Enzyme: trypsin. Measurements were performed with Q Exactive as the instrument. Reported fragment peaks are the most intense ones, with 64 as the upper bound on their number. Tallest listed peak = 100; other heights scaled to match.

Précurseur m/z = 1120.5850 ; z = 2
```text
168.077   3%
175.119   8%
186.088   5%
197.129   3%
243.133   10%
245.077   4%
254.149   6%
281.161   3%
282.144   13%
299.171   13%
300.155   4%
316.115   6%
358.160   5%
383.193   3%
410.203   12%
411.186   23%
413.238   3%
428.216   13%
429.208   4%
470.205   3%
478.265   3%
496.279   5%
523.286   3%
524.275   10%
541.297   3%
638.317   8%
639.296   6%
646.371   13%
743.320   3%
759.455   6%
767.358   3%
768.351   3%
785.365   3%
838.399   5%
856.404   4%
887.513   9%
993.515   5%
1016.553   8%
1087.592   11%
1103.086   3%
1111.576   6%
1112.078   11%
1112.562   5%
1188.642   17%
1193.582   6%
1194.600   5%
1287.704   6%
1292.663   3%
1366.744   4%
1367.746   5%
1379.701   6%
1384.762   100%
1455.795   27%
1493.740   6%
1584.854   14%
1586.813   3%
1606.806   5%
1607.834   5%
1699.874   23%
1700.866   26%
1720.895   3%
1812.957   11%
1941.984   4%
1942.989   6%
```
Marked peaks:
175.119: y1 +R
646.371: y6
759.455: y7 +L
887.513: y8 +Q
1016.553: y9 +E
1087.592: y10 +A
1188.642: y11 +T
1287.704: y12 +V
1384.762: y13 +P
1455.795: y14 +A
1584.854: y15 +E
1699.874: y16 +D
1812.957: y17 +I
1941.984: y18 +E
186.088: b2 +QG
299.171: b3 +L
428.216: b4 +E
541.297: b5 +I
785.365: b7 +DE
856.404: b8 +A
1366.744: y13-H2O
1367.746: y13-NH3
168.077: b2-H2O
281.161: b3-H2O
282.144: b3-NH3
410.203: b4-H2O
411.186: b4-NH3
523.286: b5-H2O
524.275: b5-NH3
638.317: b6-H2O
639.296: b6-NH3
767.358: b7-H2O
768.351: b7-NH3
838.399: b8-H2O
1111.576: precursor-H2O²⁺
1112.078: precursor-NH3²⁺
197.129: internal PV
243.133: internal LE
245.077: internal DE
300.155: internal GLE
316.115: internal DEA
358.160: internal EID
413.238: internal GLEI
1700.866: y16 iso1
1942.989: y18 iso1
Ranked matches:
1. QGLEIDEAPVTAEQLGGMLLR (very high)
Modifications: none
Calculated monoisotopic mass: 2239.1518 Da
Mass error: +1.6 ppm
Explained intensity: 85%
Backbone bonds with an ion: 15 of 20
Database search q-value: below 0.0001
Neutral mass: 2239.155 Da
Stretches of unproven order: Q1-G2, G16-L20